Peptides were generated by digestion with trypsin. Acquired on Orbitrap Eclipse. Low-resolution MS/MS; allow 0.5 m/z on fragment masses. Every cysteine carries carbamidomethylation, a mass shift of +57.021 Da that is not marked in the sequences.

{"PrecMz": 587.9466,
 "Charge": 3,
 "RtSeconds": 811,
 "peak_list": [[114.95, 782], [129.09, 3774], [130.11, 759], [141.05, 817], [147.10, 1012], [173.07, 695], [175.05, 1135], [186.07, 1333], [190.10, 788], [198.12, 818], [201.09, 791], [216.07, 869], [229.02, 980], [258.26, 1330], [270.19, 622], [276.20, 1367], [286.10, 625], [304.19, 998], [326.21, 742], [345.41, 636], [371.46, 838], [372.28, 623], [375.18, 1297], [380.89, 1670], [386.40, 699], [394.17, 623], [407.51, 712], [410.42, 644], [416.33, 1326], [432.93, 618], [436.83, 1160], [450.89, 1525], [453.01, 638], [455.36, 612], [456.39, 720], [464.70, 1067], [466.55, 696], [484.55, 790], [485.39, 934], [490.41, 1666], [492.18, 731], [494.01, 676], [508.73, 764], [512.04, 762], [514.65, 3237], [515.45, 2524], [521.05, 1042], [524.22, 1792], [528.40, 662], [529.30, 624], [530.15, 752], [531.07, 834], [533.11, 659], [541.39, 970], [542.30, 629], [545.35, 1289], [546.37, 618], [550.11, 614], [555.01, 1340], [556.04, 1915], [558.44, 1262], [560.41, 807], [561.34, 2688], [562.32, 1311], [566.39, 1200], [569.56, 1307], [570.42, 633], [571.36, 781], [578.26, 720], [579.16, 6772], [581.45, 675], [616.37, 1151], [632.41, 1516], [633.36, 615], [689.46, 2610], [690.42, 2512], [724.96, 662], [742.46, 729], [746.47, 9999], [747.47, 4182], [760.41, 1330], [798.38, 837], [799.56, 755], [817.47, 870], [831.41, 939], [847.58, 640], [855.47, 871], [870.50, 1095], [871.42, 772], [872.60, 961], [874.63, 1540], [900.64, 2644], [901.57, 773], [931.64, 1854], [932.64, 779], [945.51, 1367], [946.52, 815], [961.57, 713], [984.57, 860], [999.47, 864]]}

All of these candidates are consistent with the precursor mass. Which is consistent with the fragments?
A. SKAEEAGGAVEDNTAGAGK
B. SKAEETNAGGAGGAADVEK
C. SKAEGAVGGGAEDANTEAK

B. b and y ions that find a matching peak: 9 for A, 22 for B and 7 for C.

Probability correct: 99%
Peaks accounted for: 129.09 -> y1-H2O; 147.10 -> y1; 258.26 -> y2-H2O; 270.19 -> b3-NH3; 276.20 -> y2; 375.18 -> y3; 380.89 -> b7^2; 416.33 -> b4; 466.55 -> y11^2; 490.41 -> y4; 545.35 -> b5; 546.37 -> b5 isotope; 561.34 -> y5; 562.32 -> y5 isotope; 632.41 -> y6; 633.36 -> y6 isotope; 689.46 -> y7; 742.46 -> b7-H2O; 746.47 -> y8; 747.47 -> y8 isotope; 760.41 -> b7; 817.47 -> y9; 831.41 -> b8; 870.50 -> b9-H2O; 871.42 -> b9-H2O isotope; 874.63 -> y10; 931.64 -> y11; 932.64 -> y11 isotope; 945.51 -> b10; 946.52 -> b10 isotope; 984.57 -> y12-H2O